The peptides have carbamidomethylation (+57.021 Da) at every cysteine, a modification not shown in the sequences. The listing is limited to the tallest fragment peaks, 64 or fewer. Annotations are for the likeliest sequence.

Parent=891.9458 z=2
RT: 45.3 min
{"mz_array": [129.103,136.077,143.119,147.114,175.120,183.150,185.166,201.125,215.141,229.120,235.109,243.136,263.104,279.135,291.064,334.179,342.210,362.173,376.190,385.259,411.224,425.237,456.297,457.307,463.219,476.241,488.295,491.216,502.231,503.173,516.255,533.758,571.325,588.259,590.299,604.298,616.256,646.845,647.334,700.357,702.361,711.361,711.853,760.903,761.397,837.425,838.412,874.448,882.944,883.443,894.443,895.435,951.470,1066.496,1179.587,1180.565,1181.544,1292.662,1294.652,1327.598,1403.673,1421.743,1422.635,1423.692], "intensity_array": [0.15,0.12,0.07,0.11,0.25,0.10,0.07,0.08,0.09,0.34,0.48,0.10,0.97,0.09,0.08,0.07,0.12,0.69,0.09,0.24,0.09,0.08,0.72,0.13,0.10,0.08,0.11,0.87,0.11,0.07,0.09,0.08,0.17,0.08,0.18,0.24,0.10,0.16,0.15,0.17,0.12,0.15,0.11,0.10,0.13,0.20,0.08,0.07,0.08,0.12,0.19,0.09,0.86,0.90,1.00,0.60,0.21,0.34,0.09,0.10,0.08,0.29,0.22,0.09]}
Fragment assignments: 175.120 (y1) | 385.259 (y3) | 456.297 (y4) | 571.325 (y5) | 700.357 (y6) | 837.425 (y7) | 894.443 (y8) | 951.470 (y9) | 476.241 (y9^2) | 1066.496 (y10) | 533.758 (y10^2) | 1179.587 (y11) | 590.299 (y11^2) | 1292.662 (y12) | 646.845 (y12^2) | 711.361 (y13^2) | 760.903 (y14^2) | 263.104 (b2) | 362.173 (b3) | 491.216 (b4) | 604.298 (b5) | 1327.598 (b12) | 702.361 (y13-18^2) | 235.109 (a2) | 334.179 (a3) | 463.219 (a4) | 882.944 (parent-18^2) | 883.443 (parent-17^2) | 201.125 (internal VE-28) | 215.141 (internal EI-28) | 229.120 (internal VE) | 243.136 (internal EI) | 376.190 (internal FVE)
What it could be:
- DFVEILDGGHEDAPLR 99%
Explained intensity: 72% | Cleavages seen: 13 of 15 | Organism: Homo sapiens | Neutral mass: 1781.877 Da

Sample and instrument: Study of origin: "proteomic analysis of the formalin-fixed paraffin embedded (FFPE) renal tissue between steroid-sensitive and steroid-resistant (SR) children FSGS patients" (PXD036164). Sampled organism(s): Homo sapiens. Recorded for this sample: material: kidney biopsy, formalin-fixed paraffin-embedded; clinical group: focal segmental glomerulosclerosis (children). Digestion: trypsin. The fragmentation method was HCD, and the measurements were made on Q Exactive HF.